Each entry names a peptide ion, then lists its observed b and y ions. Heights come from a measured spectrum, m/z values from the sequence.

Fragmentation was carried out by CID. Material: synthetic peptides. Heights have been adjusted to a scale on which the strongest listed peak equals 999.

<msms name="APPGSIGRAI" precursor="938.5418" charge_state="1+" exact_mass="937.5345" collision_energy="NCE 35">
<mz_values>266.150 323.171 359.240 410.203 416.262 523.287 529.346 580.309 616.378 673.399 736.410 770.452 807.447 867.505</mz_values>
<intensity_values>4 13 22 43 64 170 94 102 65 427 999 809 478 166</intensity_values>
<annotation>"b3" "b4" "y3" "b5" "y4" "b6" "y5" "b7" "y6" "y7" "b8" "y8" "b9" "y9"</annotation>
</msms>

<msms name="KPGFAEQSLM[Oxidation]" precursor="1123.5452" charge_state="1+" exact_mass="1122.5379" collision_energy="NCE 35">
<mz_values>366.169 430.245 494.228 501.282 623.271 630.325 694.308 758.383 841.376 845.415 898.398 958.499 995.450</mz_values>
<intensity_values>15 24 40 58 28 267 38 225 54 213 763 999 290</intensity_values>
<annotation>"y3" "b4" "y4" "b5" "y5" "b6" "y6" "b7" "y7" "b8" "y8" "b9" "y9"</annotation>
</msms>

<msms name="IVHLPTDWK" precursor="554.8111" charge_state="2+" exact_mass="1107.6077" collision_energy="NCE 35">
<mz_values>213.160 232.155 275.137 331.205 333.192 350.219 380.205 448.735 463.303 481.758 498.269 549.267 560.355 646.320 661.403 759.404 776.430 896.462 962.509 995.531</mz_values>
<intensity_values>16 1 1 1 438 239 2 999 219 4 109 1 3 454 6 247 435 157 35 5</intensity_values>
<annotation>"b2" "b4^2+" "y4^2+" "b6^2+" "y2" "b3" "y6^2+" "y7^2+" "b4" "b8^2+" "y8^2+" "y4" "b5" "y5" "b6" "y6" "b7" "y7" "b8" "y8"</annotation>
</msms>

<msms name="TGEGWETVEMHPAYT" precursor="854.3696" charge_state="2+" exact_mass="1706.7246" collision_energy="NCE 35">
<mz_values>283.129 288.119 345.140 354.166 451.219 474.218 524.742 531.220 588.278 589.263 629.264 660.262 682.303 713.309 719.318 761.310 775.335 794.840 803.846 860.378 947.429 989.421 1048.477 1120.462 1177.519 1257.521 1363.599 1420.620 1425.610 1549.663 1588.674 1606.684</mz_values>
<intensity_values>20 44 24 3 176 13 67 140 222 27 10 121 59 123 158 999 138 944 209 29 198 68 376 70 321 237 72 127 46 3 2 2</intensity_values>
<annotation>"y2" "b3" "b4" "y3" "y4" "y8^2+" "y9^2+" "b5" "y5" "y10^2+" "b11^2+" "b6" "y11^2+" "b13^2+" "y6" "b7" "y13^2+" "b14^2+" "y14^2+" "b8" "y8" "b9" "y9" "b10" "y10" "b11" "y11" "y12" "b13" "y13" "b14" "y14"</annotation>
</msms>

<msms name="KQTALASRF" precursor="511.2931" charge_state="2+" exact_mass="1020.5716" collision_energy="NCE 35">
<mz_values>166.086 257.161 297.174 322.187 332.692 350.703 358.208 383.216 409.219 428.754 429.246 447.246 480.257 542.330 593.341 613.367 664.378 700.399 765.425 856.500 893.484</mz_values>
<intensity_values>27 114 13 41 14 7 26 3 153 266 232 81 330 76 198 56 231 15 999 37 826</intensity_values>
<annotation>"y1" "b2" "y5^2+" "y2" "y6^2+" "b7^2+" "b3" "y7^2+" "y3" "b8^2+" "b4" "y8^2+" "y4" "b5" "y5" "b6" "y6" "b7" "y7" "b8" "y8"</annotation>
</msms>

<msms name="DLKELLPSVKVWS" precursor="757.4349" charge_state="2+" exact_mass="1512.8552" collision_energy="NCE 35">
<mz_values>229.118 292.129 353.200 357.213 391.198 405.242 458.269 486.256 498.292 519.293 562.340 579.332 599.340 611.874 618.361 643.379 699.921 704.914 705.393 712.424 802.446 809.477 896.509 915.530 995.577 1028.614 1123.672 1157.656 1222.741 1285.751 1398.836 1408.820</mz_values>
<intensity_values>11 64 23 28 17 5 16 103 24 114 18 17 187 120 43 149 250 410 307 714 999 35 57 276 137 125 87 135 179 9 1 2</intensity_values>
<annotation>"b2" "y2" "y6^2+" "b3" "y3" "b7^2+" "y8^2+" "b4" "b9^2+" "y4" "b10^2+" "y10^2+" "b5" "b11^2+" "y5" "y11^2+" "y12^2+" "b12^2+" "y6" "b6" "y7" "b7" "b8" "y8" "b9" "y9" "b10" "y10" "b11" "y11" "y12" "b12"</annotation>
</msms>

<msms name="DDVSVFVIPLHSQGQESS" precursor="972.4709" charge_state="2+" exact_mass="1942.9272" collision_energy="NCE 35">
<mz_values>322.124 330.130 417.162 450.183 507.205 516.230 535.249 635.263 641.325 655.343 663.298 714.859 719.372 722.295 762.367 764.394 807.910 857.444 859.354 875.451 876.434 914.957 919.950 1069.491 1085.588 1182.575 1222.647 1281.643 1309.679 1428.712 1437.737 1494.759 1527.780 1614.812 1622.817 1751.860 1828.908</mz_values>
<intensity_values>5 7 8 3 13 17 3 9 2 4 46 7 2 17 124 9 8 148 58 196 191 83 268 999 10 284 17 70 12 138 44 9 8 4 26 1 1</intensity_values>
<annotation>"y3" "b3" "b4" "y4" "y5" "b5" "y10^2+" "y6" "y12^2+" "b12^2+" "b6" "y13^2+" "b13^2+" "y7" "b7" "y14^2+" "y15^2+" "y16^2+" "y8" "b8" "b16^2+" "y17^2+" "b17^2+" "y10" "b10" "y11" "b11" "y12" "b12" "y13" "b13" "b14" "y14" "y15" "b15" "b16" "y17"</annotation>
</msms>

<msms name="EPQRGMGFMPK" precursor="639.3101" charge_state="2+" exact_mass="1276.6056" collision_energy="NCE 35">
<mz_values>227.103 244.166 284.646 290.152 350.166 355.161 375.206 378.677 384.183 452.211 462.233 511.262 517.731 522.274 526.262 566.257 574.789 579.296 699.324 710.336 756.346 767.358 903.414 923.459 1034.455 1051.518 1131.507 1148.570</mz_values>
<intensity_values>51 202 7 12 11 33 63 7 28 19 54 77 133 32 78 64 669 65 16 14 13 26 60 17 999 6 27 24</intensity_values>
<annotation>"b2" "y2" "b5^2+" "y5^2+" "b6^2+" "b3" "y3" "b7^2+" "y7^2+" "b8^2+" "y8^2+" "b4" "b9^2+" "y4" "y9^2+" "b10^2+" "y10^2+" "y5" "b6" "y6" "b7" "y7" "b8" "y8" "b9" "y9" "b10" "y10"</annotation>
</msms>